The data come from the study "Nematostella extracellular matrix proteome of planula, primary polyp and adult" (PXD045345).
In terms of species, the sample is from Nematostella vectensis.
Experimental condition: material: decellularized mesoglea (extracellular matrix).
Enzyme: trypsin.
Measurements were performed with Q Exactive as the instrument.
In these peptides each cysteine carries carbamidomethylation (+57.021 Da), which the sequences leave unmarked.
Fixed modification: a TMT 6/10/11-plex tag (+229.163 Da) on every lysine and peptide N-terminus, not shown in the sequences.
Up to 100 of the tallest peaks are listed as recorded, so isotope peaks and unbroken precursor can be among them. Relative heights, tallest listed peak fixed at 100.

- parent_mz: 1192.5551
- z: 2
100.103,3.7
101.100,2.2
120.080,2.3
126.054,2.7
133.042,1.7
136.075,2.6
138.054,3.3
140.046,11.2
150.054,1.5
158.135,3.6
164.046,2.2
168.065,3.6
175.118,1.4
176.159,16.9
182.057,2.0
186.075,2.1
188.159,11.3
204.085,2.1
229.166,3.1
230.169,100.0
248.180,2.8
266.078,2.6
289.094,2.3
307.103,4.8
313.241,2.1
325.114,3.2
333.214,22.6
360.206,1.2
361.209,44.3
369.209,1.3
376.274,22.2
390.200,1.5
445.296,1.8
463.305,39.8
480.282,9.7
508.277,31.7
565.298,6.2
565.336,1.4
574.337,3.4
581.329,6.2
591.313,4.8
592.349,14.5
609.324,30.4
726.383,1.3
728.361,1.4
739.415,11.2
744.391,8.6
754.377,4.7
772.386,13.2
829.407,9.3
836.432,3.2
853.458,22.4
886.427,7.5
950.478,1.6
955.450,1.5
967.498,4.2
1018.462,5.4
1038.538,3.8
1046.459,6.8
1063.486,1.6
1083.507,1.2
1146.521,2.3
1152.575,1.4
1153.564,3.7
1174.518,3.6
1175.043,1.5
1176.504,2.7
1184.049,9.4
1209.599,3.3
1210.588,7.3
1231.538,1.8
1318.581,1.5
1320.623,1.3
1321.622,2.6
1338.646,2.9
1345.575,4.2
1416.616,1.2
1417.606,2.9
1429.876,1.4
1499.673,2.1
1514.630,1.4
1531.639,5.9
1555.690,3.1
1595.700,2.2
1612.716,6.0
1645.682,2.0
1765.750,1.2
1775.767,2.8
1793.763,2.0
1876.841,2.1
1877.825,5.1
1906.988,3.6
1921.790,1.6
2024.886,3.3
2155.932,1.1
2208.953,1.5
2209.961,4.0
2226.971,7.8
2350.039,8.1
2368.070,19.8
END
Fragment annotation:
y1 376.274
y2 463.305
y3 592.349
y4 739.415
y5 853.458
y6 967.498
y7 1038.538
y8 1153.564
y9 1210.588
y10 1338.646
y12 1555.690
y13 1612.716
y14 1775.767
b1 361.209
b2 508.277
b3 609.324
b4 772.386
b5 829.407
b6 886.427
b7 1046.459
b8 1174.518
b9 1231.538
b11 1417.606
b12 1531.639
b13 1645.682
b15 1921.790
y2-H2O 445.296
y3-H2O 574.337
y5-NH3 836.432
y6-NH3 950.478
y10-H2O 1320.623
y10-NH3 1321.622
y13-NH3 1595.700
b3-H2O 591.313
b4-H2O 754.377
b12-NH3 1514.630
a1 333.214
a2 480.282
a3 581.329
a4 744.391
a7 1018.462
a8 1146.521
internal CQ 289.094
F immonium 120.080
C(cam) immonium 133.042
Y immonium 136.075
tag ion 230.169
Shortlist:
1. MFTYGGCQGN[Deamidated]ANNFESK | 85%
2. MFTYGGCQGNAN[Deamidated]NFESK | 10%
The doubt is over which residue is modified.
Observed mass: 2383.096 Da